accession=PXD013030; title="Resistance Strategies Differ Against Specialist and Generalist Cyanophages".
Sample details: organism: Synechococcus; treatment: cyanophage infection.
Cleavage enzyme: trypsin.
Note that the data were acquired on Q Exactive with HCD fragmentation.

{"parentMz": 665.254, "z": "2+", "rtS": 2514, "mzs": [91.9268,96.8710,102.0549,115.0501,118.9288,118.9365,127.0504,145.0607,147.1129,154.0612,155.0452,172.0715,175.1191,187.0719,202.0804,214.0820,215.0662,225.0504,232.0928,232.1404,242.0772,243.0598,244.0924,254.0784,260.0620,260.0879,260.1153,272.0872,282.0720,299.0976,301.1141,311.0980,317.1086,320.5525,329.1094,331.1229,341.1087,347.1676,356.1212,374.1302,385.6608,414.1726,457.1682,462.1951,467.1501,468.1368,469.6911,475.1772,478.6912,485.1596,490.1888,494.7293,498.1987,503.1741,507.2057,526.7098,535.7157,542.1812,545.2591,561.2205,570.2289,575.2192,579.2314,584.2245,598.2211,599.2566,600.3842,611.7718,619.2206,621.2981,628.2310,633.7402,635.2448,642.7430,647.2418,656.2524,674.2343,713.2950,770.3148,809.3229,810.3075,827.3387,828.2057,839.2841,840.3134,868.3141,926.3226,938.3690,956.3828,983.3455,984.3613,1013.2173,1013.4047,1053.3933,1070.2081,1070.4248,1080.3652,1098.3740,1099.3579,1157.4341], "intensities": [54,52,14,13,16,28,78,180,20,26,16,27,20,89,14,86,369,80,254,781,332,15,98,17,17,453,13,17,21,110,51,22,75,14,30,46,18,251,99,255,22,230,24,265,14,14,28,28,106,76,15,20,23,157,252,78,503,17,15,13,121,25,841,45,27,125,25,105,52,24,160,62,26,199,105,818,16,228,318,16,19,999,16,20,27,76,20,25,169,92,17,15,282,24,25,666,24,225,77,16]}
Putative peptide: [Carbamidomethyl]-DSGGEGGGGHDDGR, probability 60%; D[Carbamidomethyl]SGGEGGGGHDDGR, probability 30%
The doubt is over which residue is modified.
Observed mass: 1328.493 Da
Assigned peaks for the first candidate:
827.3387: y9
579.2314: y13²⁺
656.2524: parent-H2O²⁺
232.1404: y2
1070.4248: y12
535.7157: y12²⁺
260.0879: b2
242.0772: b2-H2O
770.3148: y8
1013.4047: y11
462.1951: y4
374.1302: b4
232.0928: a2
507.2057: y11²⁺
347.1676: y3
414.1726: y9²⁺
713.2950: y7
1098.3740: b12
145.0607: a1
956.3828: y10
503.1741: b5
599.2566: y5
570.2289: y13-H2O²⁺
299.0976: b3-H2O
478.6912: y10²⁺
356.1212: b4-H2O
244.0924: GGE internal
983.3455: b11
187.0719: GE internal
526.7098: y12-H2O²⁺
485.1596: b5-H2O
868.3141: b10
317.1086: b3
301.1141: GGEG internal
331.1229: SGGE internal
469.6911: y10-H2O²⁺
475.1772: a5
172.0715: GGG internal
938.3690: y10-H2O
1053.3933: y12-NH3
1080.3652: b12-H2O
498.1987: y11-H2O²⁺
385.6608: y8²⁺
175.1191: y1
810.3075: y9-NH3
542.1812: b6-H2O
809.3229: y9-H2O
674.2343: b8
202.0804: SGG internal
102.0549: imm(E)
115.0501: GG internal